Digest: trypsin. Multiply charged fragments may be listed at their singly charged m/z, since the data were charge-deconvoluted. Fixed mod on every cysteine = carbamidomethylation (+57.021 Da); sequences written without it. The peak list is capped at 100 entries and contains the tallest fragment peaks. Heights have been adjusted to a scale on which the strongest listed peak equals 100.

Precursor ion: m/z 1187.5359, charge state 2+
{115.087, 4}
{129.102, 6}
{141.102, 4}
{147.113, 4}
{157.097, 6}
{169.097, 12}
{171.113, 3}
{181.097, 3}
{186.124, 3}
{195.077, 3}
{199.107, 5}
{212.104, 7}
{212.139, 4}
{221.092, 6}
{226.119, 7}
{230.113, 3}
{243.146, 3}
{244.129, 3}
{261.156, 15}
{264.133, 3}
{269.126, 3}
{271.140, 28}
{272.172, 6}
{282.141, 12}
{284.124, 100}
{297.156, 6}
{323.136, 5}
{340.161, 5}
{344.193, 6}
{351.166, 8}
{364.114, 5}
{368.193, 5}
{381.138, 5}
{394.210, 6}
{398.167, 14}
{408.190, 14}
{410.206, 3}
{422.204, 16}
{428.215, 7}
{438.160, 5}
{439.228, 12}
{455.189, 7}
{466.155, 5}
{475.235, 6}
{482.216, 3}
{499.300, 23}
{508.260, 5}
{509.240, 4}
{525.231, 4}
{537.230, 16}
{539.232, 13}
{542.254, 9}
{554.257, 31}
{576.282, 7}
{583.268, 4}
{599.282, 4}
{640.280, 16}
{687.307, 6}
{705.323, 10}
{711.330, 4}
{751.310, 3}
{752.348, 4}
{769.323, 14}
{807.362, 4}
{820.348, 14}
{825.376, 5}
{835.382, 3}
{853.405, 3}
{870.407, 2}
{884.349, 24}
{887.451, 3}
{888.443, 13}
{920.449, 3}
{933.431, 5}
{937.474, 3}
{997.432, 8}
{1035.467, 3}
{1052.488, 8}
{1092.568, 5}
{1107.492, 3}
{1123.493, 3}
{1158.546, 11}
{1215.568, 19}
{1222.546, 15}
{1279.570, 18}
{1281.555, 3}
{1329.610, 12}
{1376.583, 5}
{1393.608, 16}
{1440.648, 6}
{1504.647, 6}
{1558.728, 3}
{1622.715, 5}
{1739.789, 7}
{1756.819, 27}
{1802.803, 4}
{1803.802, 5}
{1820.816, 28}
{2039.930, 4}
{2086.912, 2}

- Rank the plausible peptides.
  1. VGNPADPTTQNGPQIDETMM[Oxidation]NK	good, 95%

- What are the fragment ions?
  129.102 a2, 141.102 internal PA-CO, 147.113 y1, 157.097 b2, 169.097 internal PA, 171.113 internal PT-CO, 181.097 internal PT-H2O, 199.107 internal PT, 212.104 internal NP, 226.119 internal PQ, 230.113 internal TQ, 243.146 a3, 244.129 y2-NH3, 261.156 y2, 269.126 internal GNP, 271.140 b3, 284.124 internal PAD, 340.161 internal GNPA, 344.193 y3-CH4SO, 351.166 b4-NH3, 368.193 b4, 398.167 internal NPAD, 408.190 y3, 422.204 b5-NH3, 428.215 internal PTTQ, 439.228 b5, 475.235 y4-CH4SO, 537.230 b6-NH3, 539.232 y4, 542.254 internal PTTQN, 554.257 b6, 576.282 y5-CH4SO, 599.282 internal PTTQNG, 640.280 y5, 705.323 y6-CH4SO, 751.310 y6-H2O, 769.323 y6, 820.348 y7-CH4SO, 853.405 b9, 884.349 y7, 933.431 y8-CH4SO, 997.432 y8, 1158.546 y10-CH4SO, 1215.568 y11-CH4SO, 1222.546 y10, 1279.570 y11, 1329.610 y12-CH4SO, 1376.583 y12-NH3, 1393.608 y12, 1504.647 y13-NH3, 1622.715 y14, 1756.819 y16-CH4SO, 1802.803 y16-H2O, 1803.802 y16-NH3, 1820.816 y16, 2039.930 y19-CH4SO, 2086.912 y19-NH3

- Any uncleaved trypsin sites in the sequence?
  Count: 0.